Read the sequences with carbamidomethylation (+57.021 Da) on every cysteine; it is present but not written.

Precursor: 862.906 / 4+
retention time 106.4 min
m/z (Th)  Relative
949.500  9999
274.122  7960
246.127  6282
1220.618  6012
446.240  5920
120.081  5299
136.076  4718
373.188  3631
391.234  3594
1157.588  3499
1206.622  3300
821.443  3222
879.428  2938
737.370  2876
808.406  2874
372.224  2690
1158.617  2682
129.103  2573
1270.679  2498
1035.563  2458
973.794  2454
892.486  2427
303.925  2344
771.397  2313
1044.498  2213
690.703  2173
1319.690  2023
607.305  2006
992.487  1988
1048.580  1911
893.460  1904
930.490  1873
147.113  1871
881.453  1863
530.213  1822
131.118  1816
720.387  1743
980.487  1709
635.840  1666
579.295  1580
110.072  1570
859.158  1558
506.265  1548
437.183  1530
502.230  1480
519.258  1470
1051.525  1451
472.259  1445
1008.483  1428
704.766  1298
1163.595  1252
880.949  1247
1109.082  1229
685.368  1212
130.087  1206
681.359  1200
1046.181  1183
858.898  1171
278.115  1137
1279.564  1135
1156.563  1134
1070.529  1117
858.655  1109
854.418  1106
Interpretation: NMFHPMDFEDDPLVLNEIREDLRVECSK - possible, 60%
Annotated peaks: 110.072 -> immonium H; 120.081 -> immonium F; 129.103 -> y1-H2O+; 130.087 -> y1-NH3+; 147.113 -> y1+; 446.240 -> y7++; 530.213 -> b4+; 690.703 -> y17+++; 858.655 -> p-NH3++++; 880.949 -> y14++; 881.453 -> y14++ 13C; 930.490 -> y15++; 973.794 -> y24+++; 1035.563 -> y17++; 1279.564 -> b21++
Apparently also in the isolation window: CIVVEEGKEILVGDVGATITDPFK (3+, m/z 863.79): 274.122 -> b2+; 373.188 -> b3+; 391.234 -> y3+; 472.259 -> b4+; 607.305 -> y5+; 720.387 -> y6+; 821.443 -> y7+; 949.500 -> y9+; 1044.498 -> b9+; 1157.588 -> b10+; 1163.595 -> y11+; 1220.618 -> y12+

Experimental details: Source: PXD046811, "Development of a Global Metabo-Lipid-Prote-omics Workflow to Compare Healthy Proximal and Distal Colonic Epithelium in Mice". Sample from Mus musculus. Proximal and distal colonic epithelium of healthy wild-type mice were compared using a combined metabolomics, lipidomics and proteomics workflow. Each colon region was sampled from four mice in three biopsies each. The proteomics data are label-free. The sample: genotype: wild type; health: healthy. The proteins underwent trypsin digestion. Spectra from Q Exactive HF-X, fragmentation method HCD.